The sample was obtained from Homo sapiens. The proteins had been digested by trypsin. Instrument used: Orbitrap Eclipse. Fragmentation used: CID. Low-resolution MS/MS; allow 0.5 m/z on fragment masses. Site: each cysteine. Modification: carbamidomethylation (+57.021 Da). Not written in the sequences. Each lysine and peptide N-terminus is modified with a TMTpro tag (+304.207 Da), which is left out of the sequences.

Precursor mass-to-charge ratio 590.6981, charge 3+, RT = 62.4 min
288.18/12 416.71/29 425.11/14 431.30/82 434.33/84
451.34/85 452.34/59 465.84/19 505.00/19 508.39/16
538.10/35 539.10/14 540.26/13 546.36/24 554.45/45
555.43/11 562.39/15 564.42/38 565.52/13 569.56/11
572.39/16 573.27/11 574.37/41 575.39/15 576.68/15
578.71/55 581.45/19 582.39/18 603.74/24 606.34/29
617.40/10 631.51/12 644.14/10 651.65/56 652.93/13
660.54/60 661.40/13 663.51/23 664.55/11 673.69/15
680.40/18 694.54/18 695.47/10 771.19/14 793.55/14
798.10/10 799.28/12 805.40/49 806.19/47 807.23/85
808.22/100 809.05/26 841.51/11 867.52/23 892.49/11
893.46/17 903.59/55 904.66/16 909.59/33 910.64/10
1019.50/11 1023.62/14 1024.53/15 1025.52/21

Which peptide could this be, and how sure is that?
IRDGDFVVLK (0.98)

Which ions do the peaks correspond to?
451.34: y1+
434.33: y1-NH3+
431.30: b5++
660.54: b9++
554.45: b7++
574.37: b2+
564.42: y2+
909.59: y5+
546.36: y2-H2O+ or a2+
663.51: y3+
505.00: b6++
575.39: b2+ iso1
565.52: y2+ iso1
664.55: y3+ iso1
910.64: y5+ iso1

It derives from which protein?
tRNA (adenine(58)-N(1))-methyltransferase non-catalytic subunit TRM6 (TRMT6, Q9UJA5), residues 20 to 29.

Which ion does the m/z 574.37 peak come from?
The peak at m/z 574.37 belongs to b2+, i.e. the first 2 residues (IR), charge 1+.

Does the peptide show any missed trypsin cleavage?
1 skipped, after R2.

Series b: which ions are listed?
b2, b5, b6, b7 and b9.